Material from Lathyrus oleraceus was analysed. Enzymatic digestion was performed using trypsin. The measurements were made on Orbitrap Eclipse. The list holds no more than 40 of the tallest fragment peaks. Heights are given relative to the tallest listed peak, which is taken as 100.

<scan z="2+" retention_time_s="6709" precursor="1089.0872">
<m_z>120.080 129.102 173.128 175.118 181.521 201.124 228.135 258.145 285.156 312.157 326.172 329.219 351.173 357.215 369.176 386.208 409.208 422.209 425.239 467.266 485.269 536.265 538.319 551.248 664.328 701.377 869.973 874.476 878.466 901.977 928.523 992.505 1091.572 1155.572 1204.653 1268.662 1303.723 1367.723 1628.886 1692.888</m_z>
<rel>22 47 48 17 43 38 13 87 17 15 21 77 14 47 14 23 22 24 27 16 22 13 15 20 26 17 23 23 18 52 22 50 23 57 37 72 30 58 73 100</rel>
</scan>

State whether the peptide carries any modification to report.
Yes, it carries oxidation on M18.

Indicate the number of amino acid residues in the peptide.
It contains 20 residues.

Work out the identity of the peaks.
129.102 y1-H2O | 173.128 a2 | 201.124 b2 | 228.135 VQ internal | 258.145 b3 | 285.156 GVQ internal | 326.172 PDI internal | 329.219 a4 | 351.173 y3 | 357.215 b4 | 422.209 y4 | 425.239 PDIV internal | 467.266 b5-H2O | 485.269 b5 | 551.248 y5 | 664.328 y6 | 878.466 y8 | 901.977 y16-H2O(2+) | 992.505 y9 | 1091.572 y10-CH4SO | 1155.572 y10 | 1204.653 y11-CH4SO | 1268.662 y11 | 1303.723 y12-CH4SO | 1367.723 y12 | 1628.886 y15-CH4SO | 1692.888 y15

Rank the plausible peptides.
  SLGVQPDIVLYNTLLEAM[+15.9949]GK (probable)

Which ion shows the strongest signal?
That peak, m/z 1692.888, is y15: the last 15 residues (PDIVLYNTLLEAMGK), charge 1+.